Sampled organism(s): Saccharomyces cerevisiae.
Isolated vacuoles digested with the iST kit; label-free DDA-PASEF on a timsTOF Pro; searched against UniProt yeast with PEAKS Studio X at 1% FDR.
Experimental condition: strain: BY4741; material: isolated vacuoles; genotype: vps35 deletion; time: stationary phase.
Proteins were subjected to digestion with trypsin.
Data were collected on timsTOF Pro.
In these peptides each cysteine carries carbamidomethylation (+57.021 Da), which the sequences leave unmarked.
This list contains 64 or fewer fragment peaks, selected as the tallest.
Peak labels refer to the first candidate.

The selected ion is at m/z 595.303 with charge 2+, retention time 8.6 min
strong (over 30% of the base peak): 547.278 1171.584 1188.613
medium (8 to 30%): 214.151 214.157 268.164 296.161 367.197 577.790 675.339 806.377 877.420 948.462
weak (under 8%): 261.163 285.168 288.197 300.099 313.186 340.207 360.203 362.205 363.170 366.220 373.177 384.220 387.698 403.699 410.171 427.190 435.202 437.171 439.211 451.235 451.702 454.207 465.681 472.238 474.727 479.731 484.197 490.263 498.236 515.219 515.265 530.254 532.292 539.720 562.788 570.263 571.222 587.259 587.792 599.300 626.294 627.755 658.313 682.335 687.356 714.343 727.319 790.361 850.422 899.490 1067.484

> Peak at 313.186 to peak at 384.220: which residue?
Observed 71.034, residue mass 71.037, matched to alanine (A).

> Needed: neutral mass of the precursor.
1188.591 Da. Working: subtract the proton mass 1.00728 from the m/z, then multiply by 2.

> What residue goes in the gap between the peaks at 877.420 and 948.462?
The gap amounts to 71.042; the matching residue is alanine (A) at residue mass 71.037.

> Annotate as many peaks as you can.
362.205 [y4]; 490.263 [y5 +Q]; 547.278 [y6 +G]; 675.339 [y7 +Q]; 806.377 [y8 +M]; 403.699 [y8++]; 877.420 [y9 +A]; 439.211 [y9++]; 948.462 [y10 +A]; 474.727 [y10++]; 313.186 [b3 +QLA]; 384.220 [b4 +A]; 515.265 [b5 +M]; 530.254 [y6-NH3]; 658.313 [y7-NH3]; 296.161 [b3-NH3]; 366.220 [b4-H2O]; 367.197 [b4-NH3]; 498.236 [b5-NH3]; 626.294 [b6-NH3]; 682.335 [b7-H2O]; 214.157 [a2]

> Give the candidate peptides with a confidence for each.
QLAAMQGQGTGK (confidence 0.99)

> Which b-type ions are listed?
b3, b4 and b5.

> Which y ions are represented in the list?
y4, y5, y6, y7, y8, y9 and y10.

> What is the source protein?
Golgi to ER traffic protein 2 (GET2, P40056), residues 83 to 94.

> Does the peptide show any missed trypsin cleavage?
Zero.